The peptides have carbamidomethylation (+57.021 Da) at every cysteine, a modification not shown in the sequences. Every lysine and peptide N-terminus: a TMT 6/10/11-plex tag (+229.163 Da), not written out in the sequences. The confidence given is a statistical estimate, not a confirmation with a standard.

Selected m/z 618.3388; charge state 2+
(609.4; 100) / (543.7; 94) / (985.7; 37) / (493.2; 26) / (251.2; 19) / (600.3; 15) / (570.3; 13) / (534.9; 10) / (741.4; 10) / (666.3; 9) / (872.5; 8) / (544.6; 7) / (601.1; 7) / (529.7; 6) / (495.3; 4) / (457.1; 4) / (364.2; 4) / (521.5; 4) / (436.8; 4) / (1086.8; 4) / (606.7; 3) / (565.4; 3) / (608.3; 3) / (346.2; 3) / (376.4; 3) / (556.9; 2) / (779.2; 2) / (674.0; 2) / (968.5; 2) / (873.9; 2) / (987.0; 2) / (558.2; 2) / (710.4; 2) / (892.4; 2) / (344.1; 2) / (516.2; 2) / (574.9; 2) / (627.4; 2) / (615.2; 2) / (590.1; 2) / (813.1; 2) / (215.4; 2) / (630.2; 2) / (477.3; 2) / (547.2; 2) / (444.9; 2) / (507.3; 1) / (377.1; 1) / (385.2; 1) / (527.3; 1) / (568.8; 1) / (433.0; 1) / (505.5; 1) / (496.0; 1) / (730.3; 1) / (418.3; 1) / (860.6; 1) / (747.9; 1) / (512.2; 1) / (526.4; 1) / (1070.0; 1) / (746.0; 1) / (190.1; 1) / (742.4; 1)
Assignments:
251.2: y2
346.2: y3-H2O
364.2: y3
495.3: y4
570.3: b3
666.3: y6
741.4: b5
742.4: b5 iso1
779.2: y7
872.5: b6
968.5: b7-NH3
985.7: b7
1086.8: b8
Best candidate: NLIGNMLTM
Est. probability: 99%
Elemental formula: C50[13C]4H95N12[15N]O15S2
Precursor mass error: +1.1 ppm
Source protein: Uncharacterized protein (PAPYR_757, A0ABQ8UYV0)
Protein positions: 906-914
Organism: Paratrimastix pyriformis
Observed mass: 1234.663 Da
Order taken from the database: N1-L2, G4-N5

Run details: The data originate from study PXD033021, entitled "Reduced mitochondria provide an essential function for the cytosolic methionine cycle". In terms of species, the sample is from Paratrimastix pyriformis. Experimental condition: material: cells; tmt channels: differential centrifugation subcellular fractions (LOPIT). Protein digestion was performed with trypsin. Spectra were acquired by CID fragmentation; the instrument was Orbitrap Fusion. MS2 resolution: low (0.5 m/z tolerance).